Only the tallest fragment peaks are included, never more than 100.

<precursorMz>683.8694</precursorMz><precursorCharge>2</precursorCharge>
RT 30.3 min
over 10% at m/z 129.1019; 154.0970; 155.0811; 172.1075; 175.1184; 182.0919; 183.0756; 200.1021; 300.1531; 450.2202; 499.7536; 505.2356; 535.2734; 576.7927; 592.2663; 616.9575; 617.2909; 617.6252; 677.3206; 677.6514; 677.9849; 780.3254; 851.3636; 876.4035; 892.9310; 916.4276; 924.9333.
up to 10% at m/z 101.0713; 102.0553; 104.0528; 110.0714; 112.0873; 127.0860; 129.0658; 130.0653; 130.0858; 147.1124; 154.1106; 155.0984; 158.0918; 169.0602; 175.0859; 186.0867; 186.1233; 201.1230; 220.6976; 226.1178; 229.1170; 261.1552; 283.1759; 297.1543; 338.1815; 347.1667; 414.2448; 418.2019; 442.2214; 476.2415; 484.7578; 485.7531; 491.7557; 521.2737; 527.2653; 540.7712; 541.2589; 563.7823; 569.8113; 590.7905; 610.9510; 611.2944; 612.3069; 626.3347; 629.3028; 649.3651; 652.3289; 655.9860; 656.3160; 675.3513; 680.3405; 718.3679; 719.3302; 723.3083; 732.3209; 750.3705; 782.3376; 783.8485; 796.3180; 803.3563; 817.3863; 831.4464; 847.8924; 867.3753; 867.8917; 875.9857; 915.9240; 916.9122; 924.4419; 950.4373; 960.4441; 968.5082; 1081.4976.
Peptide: DLAVHLEAEKNK
P(correct): 0.90
Not ruled out: none in contention
Molecular formula: C59H99N17O20 | Mass error: -0.7 ppm | Intensity explained: 10% | Bonds covered: 7 of 11 | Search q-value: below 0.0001 | Residues the ladder does not order: D1-L2, E7-K10
Peak labels:
* 147.1124 = y1 +K
* 261.1552 = y2 +N
* 718.3679 = y6
* 831.4464 = y7 +L
* 968.5082 = y8 +H
* 484.7578 = y8++
* 569.8113 = y10++ +AV
* 229.1170 = b2 +DL
* 300.1531 = b3 +A
* 649.3651 = b6 +VHL
* 129.1019 = y1-H2O
* 130.0858 = y1-NH3
* 476.2415 = y8-NH3++
* 201.1230 = a2
* 675.3513 = precursor-NH3++
* 102.0553 = imm. E
* 110.0714 = imm. H

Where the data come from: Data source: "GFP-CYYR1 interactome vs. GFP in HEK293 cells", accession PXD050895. Taxonomy: Homo sapiens. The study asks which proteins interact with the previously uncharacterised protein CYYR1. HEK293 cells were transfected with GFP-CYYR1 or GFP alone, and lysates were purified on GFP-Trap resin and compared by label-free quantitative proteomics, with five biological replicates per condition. Sample details: strain: HEK293; material: cell lysate; extract: GFP-Trap affinity pull-down. Digested with trypsin. Instrument: Q Exactive HF-X (fragmentation by HCD).